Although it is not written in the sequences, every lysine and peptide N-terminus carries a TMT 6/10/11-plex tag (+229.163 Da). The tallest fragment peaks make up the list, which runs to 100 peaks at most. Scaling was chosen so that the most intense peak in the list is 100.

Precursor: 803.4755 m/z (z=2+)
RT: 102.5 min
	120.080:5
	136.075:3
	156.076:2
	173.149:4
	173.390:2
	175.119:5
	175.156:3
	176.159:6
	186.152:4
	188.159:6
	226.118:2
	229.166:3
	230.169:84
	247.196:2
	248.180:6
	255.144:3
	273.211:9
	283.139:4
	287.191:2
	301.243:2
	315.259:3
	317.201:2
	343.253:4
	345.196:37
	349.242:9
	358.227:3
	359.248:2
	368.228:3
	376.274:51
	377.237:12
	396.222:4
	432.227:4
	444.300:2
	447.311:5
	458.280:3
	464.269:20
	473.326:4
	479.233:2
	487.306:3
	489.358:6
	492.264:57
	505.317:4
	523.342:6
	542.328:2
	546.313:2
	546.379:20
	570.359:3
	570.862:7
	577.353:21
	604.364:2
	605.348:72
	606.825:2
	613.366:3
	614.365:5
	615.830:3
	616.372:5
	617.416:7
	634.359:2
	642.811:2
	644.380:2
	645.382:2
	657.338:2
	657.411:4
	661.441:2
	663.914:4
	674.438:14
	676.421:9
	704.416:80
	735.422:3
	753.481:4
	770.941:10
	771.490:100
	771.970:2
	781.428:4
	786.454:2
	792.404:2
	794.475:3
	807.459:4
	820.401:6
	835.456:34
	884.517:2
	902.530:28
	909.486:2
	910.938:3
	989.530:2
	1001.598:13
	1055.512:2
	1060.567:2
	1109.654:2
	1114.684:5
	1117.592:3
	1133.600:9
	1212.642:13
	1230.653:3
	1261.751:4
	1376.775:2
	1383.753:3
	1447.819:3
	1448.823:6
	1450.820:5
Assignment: DFIVMPGAGIK, probability 99%
Theoretical neutral mass: 1604.9366 Da | Bond coverage: 10 of 10 | Source protein: Copper homeostasis protein cutC homolog (CG6136, Q9VF71) | Position in protein: 182-192 | Protein's organism: Drosophila melanogaster | Neutral mass: 1604.936 Da
Matched peaks: 376.27 = y1 | 489.36 = y2 | 546.38 = y3 | 617.42 = y4 | 674.44 = y5 | 771.49 = y6 | 902.53 = y7 | 1001.60 = y8 | 1114.68 = y9 | 1261.75 = y10 | 345.20 = b1 | 492.26 = b2 | 605.35 = b3 | 704.42 = b4 | 835.46 = b5 | 989.53 = b7 | 1060.57 = b8 | 1117.59 = b9 | 359.25 = y1-NH3 | 657.41 = y5-NH3 | 317.20 = a1 | 464.27 = a2 | 577.35 = a3 | 676.42 = a4 | 807.46 = a5 | 794.48 = precursor-H2O²⁺ | 226.12 = int PGA | 283.14 = int PGAG | 396.22 = int PGAGI | 120.08 = imm(F) | 230.17 = tag ion

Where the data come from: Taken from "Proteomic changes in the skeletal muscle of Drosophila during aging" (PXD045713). The sample was taken from Drosophila melanogaster. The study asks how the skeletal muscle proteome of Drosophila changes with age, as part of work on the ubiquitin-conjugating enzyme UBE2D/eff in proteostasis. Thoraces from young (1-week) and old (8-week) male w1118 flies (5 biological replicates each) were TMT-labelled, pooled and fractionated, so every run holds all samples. Sample details: run type: fraction series; strain: w1118; material: thorax (skeletal muscle), male; mixed conditions: age 1 week and 8 weeks; fraction: 4. The protease here was trypsin. Instrument = Orbitrap Fusion; fragmentation = HCD.